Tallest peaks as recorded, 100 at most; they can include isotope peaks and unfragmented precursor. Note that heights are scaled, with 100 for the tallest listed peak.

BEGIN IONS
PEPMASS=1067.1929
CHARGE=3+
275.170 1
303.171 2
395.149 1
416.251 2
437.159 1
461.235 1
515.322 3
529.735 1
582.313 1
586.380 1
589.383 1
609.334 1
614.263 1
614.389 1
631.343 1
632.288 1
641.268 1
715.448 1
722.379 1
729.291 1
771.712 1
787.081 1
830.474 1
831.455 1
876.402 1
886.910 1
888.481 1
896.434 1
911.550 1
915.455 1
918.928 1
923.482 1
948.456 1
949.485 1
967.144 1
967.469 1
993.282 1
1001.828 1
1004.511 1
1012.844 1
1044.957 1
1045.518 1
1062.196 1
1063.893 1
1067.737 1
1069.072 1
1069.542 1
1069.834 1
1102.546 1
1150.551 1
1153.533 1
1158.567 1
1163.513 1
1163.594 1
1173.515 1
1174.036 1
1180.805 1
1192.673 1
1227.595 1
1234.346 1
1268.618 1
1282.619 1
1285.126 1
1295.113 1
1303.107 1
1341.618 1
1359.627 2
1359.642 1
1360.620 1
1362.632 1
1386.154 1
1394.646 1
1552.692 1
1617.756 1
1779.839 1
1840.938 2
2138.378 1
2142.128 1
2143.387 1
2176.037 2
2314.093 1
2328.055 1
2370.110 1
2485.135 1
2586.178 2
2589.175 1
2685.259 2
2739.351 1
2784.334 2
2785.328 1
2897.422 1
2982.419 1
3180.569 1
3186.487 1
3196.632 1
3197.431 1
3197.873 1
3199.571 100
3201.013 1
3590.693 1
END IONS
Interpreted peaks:
mz,ion
461.235,y4
631.343,y6 +AV
1045.518,y10
1102.546,y11 +G
1359.627,y13 +PC[Carbamidomethyl]
1779.839,y16 +YKE
918.928,y17²⁺ +G
2176.037,y20 +PLE
2370.110,y22 +GH
2485.135,y23 +D
2586.178,y24 +T
2685.259,y25 +V
2784.334,y26 +V
2897.422,y27 +I
303.171,b2 +[Delta:H(2)C(2)]-YL
416.251,b3 +I
515.322,b4 +V
614.389,b5 +V
715.448,b6 +T
830.474,b7 +D
1840.938,b16
1227.595,b22²⁺
1285.126,b23²⁺ +D
2739.351,b25 +AV
2982.419,b27 +NE
1341.618,y13-H2O
3199.571,precursor
1360.620,y13 isotope
2785.328,y26 isotope
Rank 1: [Delta:H(2)C(2)]-YLIVVTDGHPLEGYKEPC[Carbamidomethyl]GGLEDAVNEAK [35%]

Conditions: Source species: Homo sapiens. The protease used was trypsin. The mass spectrometer was timsTOF Pro. The software merged each recognised isotope cluster into one peak at charge 1.